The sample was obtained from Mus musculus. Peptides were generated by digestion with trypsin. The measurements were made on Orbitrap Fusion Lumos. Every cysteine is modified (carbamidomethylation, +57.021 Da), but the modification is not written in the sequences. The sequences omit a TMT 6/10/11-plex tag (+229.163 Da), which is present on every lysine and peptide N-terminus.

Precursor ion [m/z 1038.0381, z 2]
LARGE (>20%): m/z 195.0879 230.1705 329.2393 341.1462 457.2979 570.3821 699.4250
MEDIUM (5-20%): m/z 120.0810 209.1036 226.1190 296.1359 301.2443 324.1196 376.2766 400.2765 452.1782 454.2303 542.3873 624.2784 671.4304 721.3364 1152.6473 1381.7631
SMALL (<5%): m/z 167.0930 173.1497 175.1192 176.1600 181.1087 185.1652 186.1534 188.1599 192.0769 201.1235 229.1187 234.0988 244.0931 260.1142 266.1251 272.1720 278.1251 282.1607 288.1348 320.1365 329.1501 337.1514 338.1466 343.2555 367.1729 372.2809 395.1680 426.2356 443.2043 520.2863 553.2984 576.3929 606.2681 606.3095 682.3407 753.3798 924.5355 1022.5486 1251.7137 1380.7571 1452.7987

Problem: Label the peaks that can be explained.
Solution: y2 (329.15), y5 (624.28), b1 (329.24), b2 (400.28), b3 (457.30), b4 (570.38), b5 (699.43), b7 (924.54), b9 (1152.65), b10 (1251.71), b11 (1380.76), y5-H2O (606.27), a1 (301.24), a2 (372.28), a4 (542.39), a5 (671.43), int HG-CO (167.09), int AH-CO (181.11), int HG (195.09), int DL-CO (201.12), int AH (209.10), int PQ (226.12), int DL (229.12), int QD (244.09), int AHG (266.13), int HGT-H2O (278.13), int HGT (296.14), int EAH-H2O (320.14), int EAH (338.15), int PQD (341.15), int AHGT (367.17), int EAHG (395.17), int HGTF (443.20), int PQDL (454.23), int PQDLV (553.30), int PQDLVE (682.34), Imm-F (120.08), cleaved tag (230.17), b11 13C (1381.76)

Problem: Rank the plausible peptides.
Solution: VAGLEPQDLVEAHGTFY
Certainty: 0.99

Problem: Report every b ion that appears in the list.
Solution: b1, b2, b3, b4, b5, b7, b9, b10 and b11.

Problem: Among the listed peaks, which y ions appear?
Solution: y2 and y5.